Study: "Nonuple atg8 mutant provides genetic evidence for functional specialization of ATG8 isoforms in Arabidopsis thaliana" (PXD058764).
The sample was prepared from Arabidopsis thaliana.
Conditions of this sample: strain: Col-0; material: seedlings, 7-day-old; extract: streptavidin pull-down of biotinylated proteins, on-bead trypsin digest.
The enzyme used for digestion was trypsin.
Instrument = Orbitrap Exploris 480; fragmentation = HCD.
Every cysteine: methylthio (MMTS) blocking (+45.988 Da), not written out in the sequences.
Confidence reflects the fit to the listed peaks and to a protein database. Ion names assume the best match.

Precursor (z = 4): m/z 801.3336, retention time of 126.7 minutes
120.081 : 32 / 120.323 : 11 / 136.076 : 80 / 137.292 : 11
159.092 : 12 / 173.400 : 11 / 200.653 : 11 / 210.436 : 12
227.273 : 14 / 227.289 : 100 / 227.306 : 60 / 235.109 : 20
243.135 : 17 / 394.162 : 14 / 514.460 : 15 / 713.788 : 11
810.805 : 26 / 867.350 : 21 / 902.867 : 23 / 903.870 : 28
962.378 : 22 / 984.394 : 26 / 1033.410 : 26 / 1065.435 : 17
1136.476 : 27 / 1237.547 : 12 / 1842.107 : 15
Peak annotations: {"962.38": "y8", "1033.41": "y9 +A", "810.81": "y14^2+", "867.35": "y15^2+ +I", "902.87": "y16^2+ +A", "984.39": "y17^2+ +Y", "1065.44": "b9", "1136.48": "b10 +A", "235.11": "SF internal", "243.14": "IE internal", "120.08": "immonium F", "136.08": "immonium Y"}
Putative peptide: MPFPENSFDAVYAIEATCHAPDAYGCYK
Certainty: high
Also possible: none found
Modifications: only the fixed ones
Chemical formula: C142H200N32O43S5
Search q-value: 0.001